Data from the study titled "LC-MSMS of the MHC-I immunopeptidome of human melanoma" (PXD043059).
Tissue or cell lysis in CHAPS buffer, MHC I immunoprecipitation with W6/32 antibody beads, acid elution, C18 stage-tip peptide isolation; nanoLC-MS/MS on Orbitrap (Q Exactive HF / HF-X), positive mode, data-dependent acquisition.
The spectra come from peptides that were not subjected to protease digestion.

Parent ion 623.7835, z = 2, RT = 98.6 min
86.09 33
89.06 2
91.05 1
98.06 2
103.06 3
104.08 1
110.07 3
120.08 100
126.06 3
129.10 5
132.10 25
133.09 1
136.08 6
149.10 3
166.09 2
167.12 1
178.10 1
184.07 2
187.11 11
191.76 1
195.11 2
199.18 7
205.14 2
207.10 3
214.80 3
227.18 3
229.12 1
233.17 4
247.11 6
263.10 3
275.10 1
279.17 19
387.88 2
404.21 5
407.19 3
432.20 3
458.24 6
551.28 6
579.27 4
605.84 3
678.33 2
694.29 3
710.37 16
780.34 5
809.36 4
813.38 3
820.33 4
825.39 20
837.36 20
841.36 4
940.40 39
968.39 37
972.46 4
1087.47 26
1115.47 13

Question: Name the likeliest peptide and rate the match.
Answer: {"(pyro)-QYFDSRGMFI": "99%"}

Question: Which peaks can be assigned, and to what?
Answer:
y1: 132.10
y2: 279.17
y6: 710.37
y7: 825.39
y8: 972.46
b2: 275.10
b6: 780.34
b7: 837.36
b8: 968.39
b9: 1115.47
b7-NH3: 820.33
a2: 247.11
a7: 809.36
a8: 940.40
a9: 1087.47
int FD: 263.10
int SRGM: 432.20
Imm-F: 120.08
Imm-Y: 136.08

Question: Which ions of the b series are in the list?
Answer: b2, b6, b7, b8 and b9.

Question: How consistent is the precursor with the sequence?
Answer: We calculate m/z 623.7817, so the error is +2.9 ppm.